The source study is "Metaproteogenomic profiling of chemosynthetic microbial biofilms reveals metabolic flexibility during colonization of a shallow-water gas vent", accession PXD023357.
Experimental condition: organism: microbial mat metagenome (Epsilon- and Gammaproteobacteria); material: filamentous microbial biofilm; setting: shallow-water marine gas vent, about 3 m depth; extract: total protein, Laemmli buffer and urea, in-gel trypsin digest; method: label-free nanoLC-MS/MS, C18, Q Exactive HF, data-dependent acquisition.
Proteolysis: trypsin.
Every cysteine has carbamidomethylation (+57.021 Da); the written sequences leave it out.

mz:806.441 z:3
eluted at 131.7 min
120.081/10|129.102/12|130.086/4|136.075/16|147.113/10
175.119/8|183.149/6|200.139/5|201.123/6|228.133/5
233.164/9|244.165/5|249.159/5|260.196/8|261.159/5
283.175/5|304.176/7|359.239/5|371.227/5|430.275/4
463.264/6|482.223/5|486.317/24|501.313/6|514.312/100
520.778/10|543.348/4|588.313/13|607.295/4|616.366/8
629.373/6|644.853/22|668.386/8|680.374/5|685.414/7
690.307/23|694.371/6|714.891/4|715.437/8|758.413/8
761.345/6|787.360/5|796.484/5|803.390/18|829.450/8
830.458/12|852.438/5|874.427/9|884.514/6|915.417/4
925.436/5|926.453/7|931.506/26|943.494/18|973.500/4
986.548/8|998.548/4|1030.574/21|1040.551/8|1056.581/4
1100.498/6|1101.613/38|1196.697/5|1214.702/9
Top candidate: RFPIPGKEDYIAVTDVNLEIK
Match confidence: very strong
Alternative assignments: none
Elemental formula: C111H177N27O33
Calculated monoisotopic mass: 2416.3002 Da
Cleavages seen: 15 of 20
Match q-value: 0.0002
Residues the ladder does not order: R1-F2, P3-I4, P5-G6, N17-E19
Labelled peaks: 120.081 imm. F | 129.102 y1-H2O | 130.086 y1-NH3 | 136.075 imm. Y | 147.113 y1 | 200.139 internal-NL-CO | 201.123 internal-VT | 228.133 internal-NL | 260.196 y2 | 283.175 internal-PGK | 304.176 b2 | 371.227 y3-H2O | 463.264 b8 2+ | 486.317 a4 | 514.312 b4 | 520.778 b9 2+ | 616.366 y5 | 668.386 b6 | 680.374 y12-H2O 2+ | 690.307 internal-PGKEDY | 694.371 b12 2+ | 715.437 y6 | 796.484 b7 | 830.458 y7 | 931.506 y8 | 943.494 y17-H2O 2+ | 1030.574 y9 | 1040.551 b9 | 1101.613 y10 | 1196.697 y11-H2O | 1214.702 y11